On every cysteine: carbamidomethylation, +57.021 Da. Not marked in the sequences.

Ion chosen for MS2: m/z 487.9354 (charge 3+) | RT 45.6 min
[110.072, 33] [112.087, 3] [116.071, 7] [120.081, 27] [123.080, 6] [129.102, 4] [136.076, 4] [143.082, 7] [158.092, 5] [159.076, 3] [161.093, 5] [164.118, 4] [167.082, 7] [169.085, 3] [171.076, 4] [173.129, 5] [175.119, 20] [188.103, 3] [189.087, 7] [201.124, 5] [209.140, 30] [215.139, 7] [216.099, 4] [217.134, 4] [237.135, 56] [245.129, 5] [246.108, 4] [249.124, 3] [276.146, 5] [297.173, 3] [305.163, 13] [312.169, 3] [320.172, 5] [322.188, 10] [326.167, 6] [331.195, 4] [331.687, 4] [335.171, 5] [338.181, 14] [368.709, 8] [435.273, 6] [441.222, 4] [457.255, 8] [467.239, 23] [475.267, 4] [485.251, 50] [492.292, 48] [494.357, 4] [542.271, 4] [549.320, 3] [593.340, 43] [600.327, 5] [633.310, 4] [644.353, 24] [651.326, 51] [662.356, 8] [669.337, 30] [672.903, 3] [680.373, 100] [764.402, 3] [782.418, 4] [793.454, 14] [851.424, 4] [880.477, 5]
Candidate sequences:
  HVTFPSISTGLFR (99%)
Mods: none; Monoisotopic mass: 1460.7776 Da; Share of listed intensity explained: 83%; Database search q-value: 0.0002
Matched peaks:
m/z 175.119: y1+ +R
m/z 322.188: y2+ +F
m/z 435.273: y3+ +L
m/z 492.292: y4+ +G
m/z 593.340: y5+ +T
m/z 297.173: y5++
m/z 680.373: y6+ +S
m/z 793.454: y7+ +I
m/z 237.135: b2+ +HV
m/z 338.181: b3+ +T
m/z 485.251: b4+ +F
m/z 669.337: b6+ +PS
m/z 335.171: b6++
m/z 782.418: b7+ +I
m/z 158.092: y1-NH3+
m/z 305.163: y2-NH3+
m/z 475.267: y4-NH3+
m/z 662.356: y6-H2O+
m/z 331.687: y6-H2O++
m/z 320.172: b3-H2O+
m/z 467.239: b4-H2O+
m/z 651.326: b6-H2O+
m/z 326.167: b6-H2O++
m/z 764.402: b7-H2O+
m/z 209.140: a2+
m/z 457.255: a4+
m/z 159.076: TG internal
m/z 161.093: ST-CO internal
m/z 171.076: ST-H2O internal
m/z 173.129: VT-CO internal
m/z 189.087: ST internal
m/z 201.124: VT internal
m/z 217.134: FP-CO internal
m/z 245.129: FP internal
m/z 246.108: STG internal
m/z 249.124: TF internal
m/z 110.072: imm H
m/z 112.087: imm R-NH3
m/z 120.081: imm F

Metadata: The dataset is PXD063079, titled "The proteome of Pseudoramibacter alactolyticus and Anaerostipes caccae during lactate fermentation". Organisms in this study: Anaerostipes caccae and Pseudoramibacter alactolyticus. Sample details: material: cells; time: mid-exponential phase. Enzyme: trypsin. Fragmentation by HCD; spectra measured on Q Exactive.